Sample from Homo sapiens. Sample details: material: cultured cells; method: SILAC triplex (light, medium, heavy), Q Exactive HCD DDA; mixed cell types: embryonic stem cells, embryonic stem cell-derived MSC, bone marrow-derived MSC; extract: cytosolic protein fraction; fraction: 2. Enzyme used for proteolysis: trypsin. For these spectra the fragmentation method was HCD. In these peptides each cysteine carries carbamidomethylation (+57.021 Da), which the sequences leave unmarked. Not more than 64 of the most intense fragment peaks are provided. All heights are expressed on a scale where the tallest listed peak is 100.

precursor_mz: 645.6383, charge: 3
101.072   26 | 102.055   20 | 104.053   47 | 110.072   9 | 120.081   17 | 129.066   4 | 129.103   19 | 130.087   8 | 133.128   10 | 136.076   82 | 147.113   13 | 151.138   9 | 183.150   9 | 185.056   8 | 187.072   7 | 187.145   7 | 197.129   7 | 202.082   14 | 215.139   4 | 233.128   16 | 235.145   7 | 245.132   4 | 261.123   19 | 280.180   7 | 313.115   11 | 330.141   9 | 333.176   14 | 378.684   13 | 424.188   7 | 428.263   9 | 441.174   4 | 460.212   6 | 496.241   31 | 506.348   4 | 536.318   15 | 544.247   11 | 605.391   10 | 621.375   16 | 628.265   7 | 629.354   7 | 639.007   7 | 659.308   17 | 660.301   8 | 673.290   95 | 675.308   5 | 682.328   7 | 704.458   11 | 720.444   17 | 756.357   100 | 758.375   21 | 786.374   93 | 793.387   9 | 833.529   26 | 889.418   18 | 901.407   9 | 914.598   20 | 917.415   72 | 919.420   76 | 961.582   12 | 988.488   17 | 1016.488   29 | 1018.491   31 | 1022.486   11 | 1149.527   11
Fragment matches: 147.113 is y1 +K; 333.176 is y3 +GE; 496.241 is y4 +Y; 659.308 is y5 +Y; 756.357 is y6 +P; 378.684 is y6++; 919.420 is y7 +Y; 460.212 is y7++; 1018.491 is y8 +V; 1149.527 is y9 +M; 544.247 is b5; 673.290 is b6 +E; 786.374 is b7 +L; 917.415 is b8 +M; 1016.488 is b9 +V; 129.103 is y1-H2O; 130.087 is y1-NH3; 901.407 is y7-H2O; 758.375 is a7; 889.418 is a8; 988.488 is a9; 187.072 is int. GE; 233.128 is int. YP-CO; 245.132 is int. LM; 261.123 is int. YP; 424.188 is int. YPY; 101.072 is Q immonium; 102.055 is E immonium; 104.053 is M immonium; 136.076 is Y immonium
Interpretation: RDSQGELMVYPYYGEK
How sure: 99%
Runners-up: none
Mods: none; Chemical formula: C86H127N21O28S; Error: +2.6 ppm; Matched intensity: 73%; Cleavages seen: 10 of 15; Protein match: Neurogenic locus notch homolog protein 2 (NOTCH2, Q04721); Species: Homo sapiens; Precursor neutral mass: 1933.893 Da; Residues the ladder does not order: R1-G5, G14-E15